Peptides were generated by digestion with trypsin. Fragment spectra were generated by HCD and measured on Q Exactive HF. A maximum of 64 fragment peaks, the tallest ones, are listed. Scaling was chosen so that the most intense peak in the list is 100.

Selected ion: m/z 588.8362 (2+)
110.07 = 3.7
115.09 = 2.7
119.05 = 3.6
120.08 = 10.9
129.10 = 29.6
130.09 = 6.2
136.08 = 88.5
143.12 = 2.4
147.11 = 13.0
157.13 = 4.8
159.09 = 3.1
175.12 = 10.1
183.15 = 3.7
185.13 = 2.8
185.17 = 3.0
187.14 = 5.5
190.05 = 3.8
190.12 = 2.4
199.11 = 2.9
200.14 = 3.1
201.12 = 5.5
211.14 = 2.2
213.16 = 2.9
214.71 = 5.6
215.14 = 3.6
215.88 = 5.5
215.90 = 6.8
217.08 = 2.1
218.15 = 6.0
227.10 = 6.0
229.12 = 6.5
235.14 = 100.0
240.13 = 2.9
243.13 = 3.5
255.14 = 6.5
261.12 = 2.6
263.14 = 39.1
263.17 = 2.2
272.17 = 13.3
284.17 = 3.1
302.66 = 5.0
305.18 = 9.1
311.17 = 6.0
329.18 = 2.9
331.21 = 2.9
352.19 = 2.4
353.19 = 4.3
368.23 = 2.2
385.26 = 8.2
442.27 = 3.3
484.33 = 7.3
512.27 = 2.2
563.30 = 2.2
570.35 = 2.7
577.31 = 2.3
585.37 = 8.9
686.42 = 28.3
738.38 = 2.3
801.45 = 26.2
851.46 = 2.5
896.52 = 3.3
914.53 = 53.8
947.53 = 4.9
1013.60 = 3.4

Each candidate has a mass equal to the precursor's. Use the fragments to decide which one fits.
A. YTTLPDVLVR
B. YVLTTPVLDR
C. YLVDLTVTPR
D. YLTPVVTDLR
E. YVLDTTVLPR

(E)

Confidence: 99%
What each peak is: y1 +R (175.12), y2 +P (272.17), y3 +L (385.26), y4 +V (484.33), y5 +T (585.37), y6 +T (686.42), y7 +D (801.45), y8 +L (914.53), y9 +V (1013.60), b2 +YV (263.14), y2-NH3 (255.14), y3-NH3 (368.23), y8-H2O (896.52), a2 (235.14), LP-CO internal (183.15), VL-CO internal (185.17), TV internal (201.12), LP internal (211.14), VL internal (213.16), DT internal (217.08), LD internal (229.12), immonium Y (136.08)